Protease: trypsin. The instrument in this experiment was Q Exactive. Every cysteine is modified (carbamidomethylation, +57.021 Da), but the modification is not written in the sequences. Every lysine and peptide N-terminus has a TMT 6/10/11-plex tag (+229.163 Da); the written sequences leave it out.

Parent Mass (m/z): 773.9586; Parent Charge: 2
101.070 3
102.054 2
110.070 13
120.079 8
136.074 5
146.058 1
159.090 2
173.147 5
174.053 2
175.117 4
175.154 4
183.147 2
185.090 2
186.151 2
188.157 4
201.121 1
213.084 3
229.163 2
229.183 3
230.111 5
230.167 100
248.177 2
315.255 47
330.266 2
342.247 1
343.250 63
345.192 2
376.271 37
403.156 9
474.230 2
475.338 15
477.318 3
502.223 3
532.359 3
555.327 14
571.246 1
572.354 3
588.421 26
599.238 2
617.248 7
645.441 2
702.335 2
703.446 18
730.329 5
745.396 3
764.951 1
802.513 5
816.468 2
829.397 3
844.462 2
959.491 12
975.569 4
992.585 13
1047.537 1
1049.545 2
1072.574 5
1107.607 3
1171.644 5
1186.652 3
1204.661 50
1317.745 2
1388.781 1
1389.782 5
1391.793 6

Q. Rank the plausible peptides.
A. IPDW[Trp->Kynurenin]VDLVK
Probability: 90%
Close rivals: none

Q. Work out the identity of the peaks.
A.
159.09 → imm. W
185.09 → int(PD-CO)
213.08 → int(PD)
230.17 → cleaved tag
315.26 → a1+
343.25 → b1+
376.27 → y1+
403.16 → int(PDW[Trp->Kynurenin])
475.34 → y2+
502.22 → int(PDW[Trp->Kynurenin]V)
555.33 → b3+
588.42 → y3+
617.25 → int(PDW[Trp->Kynurenin]VD)
703.45 → y4+
730.33 → int(PDW[Trp->Kynurenin]VDL)
745.40 → b4+
764.95 → precursor-H2O++
802.51 → y5+
816.47 → a5+
844.46 → b5+
959.49 → b6+
992.59 → y6+
1072.57 → b7+
1107.61 → y7+
1171.64 → b8+
1186.65 → y8-H2O+
1204.66 → y8+

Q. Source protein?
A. 40S ribosomal protein S19 (NEMVEDRAFT_v1g172396, A7SN77), residues 31 to 39.

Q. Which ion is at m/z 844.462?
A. m/z: 844.462 | Ion: b5+ | Description: the first 5 residues (IPDWV), charge 1+

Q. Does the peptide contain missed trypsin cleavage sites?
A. No.

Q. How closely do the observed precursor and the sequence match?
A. The computed m/z is 773.9659; the error is therefore -9.4 ppm.